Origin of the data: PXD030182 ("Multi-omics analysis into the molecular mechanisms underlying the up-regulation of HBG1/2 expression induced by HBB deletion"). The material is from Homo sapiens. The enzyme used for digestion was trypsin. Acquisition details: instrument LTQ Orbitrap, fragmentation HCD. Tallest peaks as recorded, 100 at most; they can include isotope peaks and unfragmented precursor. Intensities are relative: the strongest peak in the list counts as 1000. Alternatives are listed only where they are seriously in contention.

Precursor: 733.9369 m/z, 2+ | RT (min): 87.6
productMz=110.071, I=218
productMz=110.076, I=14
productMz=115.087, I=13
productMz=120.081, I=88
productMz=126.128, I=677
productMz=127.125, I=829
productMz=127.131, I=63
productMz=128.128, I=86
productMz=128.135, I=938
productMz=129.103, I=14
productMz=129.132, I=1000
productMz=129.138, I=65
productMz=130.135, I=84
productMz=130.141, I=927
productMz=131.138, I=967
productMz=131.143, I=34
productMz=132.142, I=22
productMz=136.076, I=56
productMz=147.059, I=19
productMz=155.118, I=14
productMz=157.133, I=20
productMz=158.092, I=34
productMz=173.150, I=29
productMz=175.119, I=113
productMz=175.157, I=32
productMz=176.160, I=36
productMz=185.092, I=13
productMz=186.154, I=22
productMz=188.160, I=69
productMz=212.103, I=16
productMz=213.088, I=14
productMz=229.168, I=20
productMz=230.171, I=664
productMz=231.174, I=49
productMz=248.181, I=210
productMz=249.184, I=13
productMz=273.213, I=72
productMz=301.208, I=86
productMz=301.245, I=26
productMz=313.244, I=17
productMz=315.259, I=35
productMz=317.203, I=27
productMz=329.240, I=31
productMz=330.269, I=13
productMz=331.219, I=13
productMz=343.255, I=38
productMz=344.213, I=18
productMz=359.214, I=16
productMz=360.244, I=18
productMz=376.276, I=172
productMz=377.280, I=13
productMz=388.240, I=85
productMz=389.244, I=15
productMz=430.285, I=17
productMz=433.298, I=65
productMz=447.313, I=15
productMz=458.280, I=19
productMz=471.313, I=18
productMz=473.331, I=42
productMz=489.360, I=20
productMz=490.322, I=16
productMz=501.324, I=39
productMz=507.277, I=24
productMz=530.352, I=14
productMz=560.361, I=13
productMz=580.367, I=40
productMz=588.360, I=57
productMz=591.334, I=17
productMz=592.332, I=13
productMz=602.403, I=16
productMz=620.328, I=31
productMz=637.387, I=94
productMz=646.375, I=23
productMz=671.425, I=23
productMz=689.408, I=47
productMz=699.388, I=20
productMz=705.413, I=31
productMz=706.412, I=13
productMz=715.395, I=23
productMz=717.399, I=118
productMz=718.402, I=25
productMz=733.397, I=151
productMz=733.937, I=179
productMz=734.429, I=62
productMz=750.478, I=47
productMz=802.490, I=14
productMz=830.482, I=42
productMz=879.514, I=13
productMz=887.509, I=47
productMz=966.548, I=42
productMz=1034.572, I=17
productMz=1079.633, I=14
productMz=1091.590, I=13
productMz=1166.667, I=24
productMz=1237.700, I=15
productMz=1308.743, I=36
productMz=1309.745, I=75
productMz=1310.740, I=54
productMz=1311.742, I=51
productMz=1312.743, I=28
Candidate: [TMT6plex]-ASLSEIGFGK[TMT6plex]
Est. probability: 99%
Chemical formula: C61[13C]8H113N13[15N]2O19
Theoretical neutral mass: 1465.8546 Da
Bonds covered: 9 of 9
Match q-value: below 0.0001
Taxon: Homo sapiens
Measured neutral mass: 1465.859 Da
Identified fragments: reporter at 129.132, reporter at 131.138, reporter at 128.135, reporter at 130.141, reporter at 127.125, reporter at 126.128, intact tag at 230.171, prec++ at 733.937, y1 at 376.276, b5 at 717.399, y4 at 637.387, immonium F at 120.081, reporter at 128.128, b1 at 301.208, b2 at 388.240, reporter at 130.135, a1 at 273.213, y2 at 433.298, reporter at 129.138, reporter at 127.131, b4 at 588.360, intact tag isotope at 231.174, b7 at 887.509, y5 at 750.478, a5 at 689.408, a3 at 473.331, b6 at 830.482, y7 at 966.548, y3 at 580.367, b3 at 501.324, reporter at 131.143, b5 isotope at 718.402, y9 at 1166.667, reporter isotope at 132.142, b5-H2O at 699.388, a2 at 360.244, b8 at 1034.572, b2 isotope at 389.244, a6 at 802.490, y8 at 1079.633, a4 at 560.361, y1 isotope at 377.280, b9 at 1091.590, y6 at 879.514